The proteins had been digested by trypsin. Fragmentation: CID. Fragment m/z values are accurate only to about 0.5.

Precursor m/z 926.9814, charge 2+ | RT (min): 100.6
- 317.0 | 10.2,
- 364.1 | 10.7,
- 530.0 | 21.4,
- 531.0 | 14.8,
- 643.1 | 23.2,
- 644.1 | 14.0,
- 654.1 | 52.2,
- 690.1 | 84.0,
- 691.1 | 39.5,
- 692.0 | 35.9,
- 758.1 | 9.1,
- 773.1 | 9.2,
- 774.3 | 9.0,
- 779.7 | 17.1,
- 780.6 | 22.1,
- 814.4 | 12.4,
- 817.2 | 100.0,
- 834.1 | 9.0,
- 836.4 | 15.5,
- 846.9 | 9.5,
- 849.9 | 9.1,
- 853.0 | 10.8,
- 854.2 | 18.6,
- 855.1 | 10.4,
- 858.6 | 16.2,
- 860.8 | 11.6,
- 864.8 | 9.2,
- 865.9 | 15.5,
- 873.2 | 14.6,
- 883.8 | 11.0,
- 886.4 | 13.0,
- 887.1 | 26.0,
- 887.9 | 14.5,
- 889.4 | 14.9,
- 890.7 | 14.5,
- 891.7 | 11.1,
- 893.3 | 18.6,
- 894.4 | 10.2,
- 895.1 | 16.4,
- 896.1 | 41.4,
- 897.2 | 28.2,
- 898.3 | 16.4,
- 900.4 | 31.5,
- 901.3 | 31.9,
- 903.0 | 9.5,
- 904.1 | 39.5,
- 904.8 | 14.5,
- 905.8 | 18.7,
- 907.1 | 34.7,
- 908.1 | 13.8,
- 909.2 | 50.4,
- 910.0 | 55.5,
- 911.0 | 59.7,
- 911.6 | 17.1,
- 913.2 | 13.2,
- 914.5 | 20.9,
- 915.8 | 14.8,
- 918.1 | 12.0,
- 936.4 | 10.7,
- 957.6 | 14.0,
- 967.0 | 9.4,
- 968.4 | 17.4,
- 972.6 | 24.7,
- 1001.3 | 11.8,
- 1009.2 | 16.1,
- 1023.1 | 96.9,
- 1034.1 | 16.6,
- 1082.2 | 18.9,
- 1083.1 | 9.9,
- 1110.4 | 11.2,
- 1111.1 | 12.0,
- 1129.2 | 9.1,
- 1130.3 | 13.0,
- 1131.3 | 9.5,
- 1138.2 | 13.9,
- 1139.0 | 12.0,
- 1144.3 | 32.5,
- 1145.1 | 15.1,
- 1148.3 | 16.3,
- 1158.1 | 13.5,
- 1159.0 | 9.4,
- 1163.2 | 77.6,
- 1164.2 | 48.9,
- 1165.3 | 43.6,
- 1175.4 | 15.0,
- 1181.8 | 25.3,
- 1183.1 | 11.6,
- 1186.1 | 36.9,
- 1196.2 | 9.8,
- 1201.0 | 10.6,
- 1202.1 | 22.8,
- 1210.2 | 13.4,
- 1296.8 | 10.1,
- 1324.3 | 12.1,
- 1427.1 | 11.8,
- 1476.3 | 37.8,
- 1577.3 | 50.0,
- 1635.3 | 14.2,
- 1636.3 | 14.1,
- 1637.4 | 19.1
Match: [Formyl]-FLQILQDNYPEFVAK
ID confidence: very low
Runners-up: none found
Peak annotations: {"836.4": "y7-NH3", "886.4": "b7", "918.1": "precursor-H2O++"}